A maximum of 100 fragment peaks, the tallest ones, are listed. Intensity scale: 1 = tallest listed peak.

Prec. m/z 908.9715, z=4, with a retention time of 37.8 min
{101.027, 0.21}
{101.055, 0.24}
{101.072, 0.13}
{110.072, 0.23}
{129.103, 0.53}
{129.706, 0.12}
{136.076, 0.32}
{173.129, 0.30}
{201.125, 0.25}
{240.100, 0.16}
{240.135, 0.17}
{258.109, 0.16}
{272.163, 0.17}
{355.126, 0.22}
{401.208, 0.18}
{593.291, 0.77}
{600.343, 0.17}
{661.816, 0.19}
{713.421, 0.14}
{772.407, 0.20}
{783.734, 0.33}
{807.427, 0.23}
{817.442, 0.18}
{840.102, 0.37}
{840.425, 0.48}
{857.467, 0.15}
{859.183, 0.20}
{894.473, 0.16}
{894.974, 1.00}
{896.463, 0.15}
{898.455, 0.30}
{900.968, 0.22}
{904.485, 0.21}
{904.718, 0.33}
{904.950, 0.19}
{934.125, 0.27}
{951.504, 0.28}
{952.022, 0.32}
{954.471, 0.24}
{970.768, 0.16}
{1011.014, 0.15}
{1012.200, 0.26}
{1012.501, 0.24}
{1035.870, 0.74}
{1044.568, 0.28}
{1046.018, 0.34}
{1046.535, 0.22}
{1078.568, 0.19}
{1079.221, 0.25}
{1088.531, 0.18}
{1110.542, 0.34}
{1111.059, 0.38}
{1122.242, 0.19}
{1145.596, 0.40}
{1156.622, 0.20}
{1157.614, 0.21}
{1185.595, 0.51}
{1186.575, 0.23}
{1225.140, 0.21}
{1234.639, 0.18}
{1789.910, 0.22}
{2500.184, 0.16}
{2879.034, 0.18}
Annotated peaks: y11++ (593.291), y11 (1185.595), y23+++ (840.102), y19++ (1046.018), y20++ (1110.542), precursor-NH3++++ (904.718), a2 (173.129), b2 (201.125), b16++ (807.427), imm. H (110.072), y12++ (661.816), y10 (1088.531), b4 (401.208), b6 (600.343), b3 (272.163), b9-NH3 (896.463), b7 (713.421), imm. Q (101.072)
Proposed peptides:
1) SLAEKALAESDGLKEALLDLQDHPPGDEETLATR [0.90]
Modified residues: none
Chemical formula: C155H254N42O58
Calculated monoisotopic mass: 3631.8217 Da
Precursor mass error: +9.7 ppm
Cleavages seen: 12 of 33
Residues the ladder does not order: S1-L2, K5-A6, A8-D11, G12-K14, L17-D22, P25-R34

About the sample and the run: The biological material was derived from Acididesulfobacillus acetoxydans. Recorded for this sample: strain: DSM 29876; material: cells; medium: anoxic basal medium with glycerol and yeast extract; time: mid-exponential phase; treatment: nitrate as electron acceptor (20 mM nitrate). Enzyme: trypsin. Instrument and fragmentation method: Orbitrap Exploris 480, HCD.